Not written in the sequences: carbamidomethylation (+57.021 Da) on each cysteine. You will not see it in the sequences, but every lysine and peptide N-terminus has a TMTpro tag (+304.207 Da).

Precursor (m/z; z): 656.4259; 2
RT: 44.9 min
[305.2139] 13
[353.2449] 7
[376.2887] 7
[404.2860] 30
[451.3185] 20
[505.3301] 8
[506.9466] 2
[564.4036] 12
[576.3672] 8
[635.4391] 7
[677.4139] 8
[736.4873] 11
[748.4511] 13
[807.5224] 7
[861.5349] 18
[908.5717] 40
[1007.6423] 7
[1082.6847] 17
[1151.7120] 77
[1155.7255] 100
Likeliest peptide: VTATALK, 99%
Monoisotopic mass: 1310.8419 Da; Cleavages seen: 6 of 6; Measured neutral mass: 1310.837 Da; Residues the ladder does not order: none
Labelled peaks: {"908.57": "y6", "404.29": "b1", "451.32": "y1", "861.53": "b6", "305.21": "intact tag", "748.45": "b5", "564.40": "y2", "736.49": "y4", "677.41": "b4", "505.33": "b2", "576.37": "b3", "635.44": "y3", "807.52": "y5", "376.29": "a1"}

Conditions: Species sampled: Homo sapiens. The proteins were cleaved with trypsin. The instrument used was Q Exactive.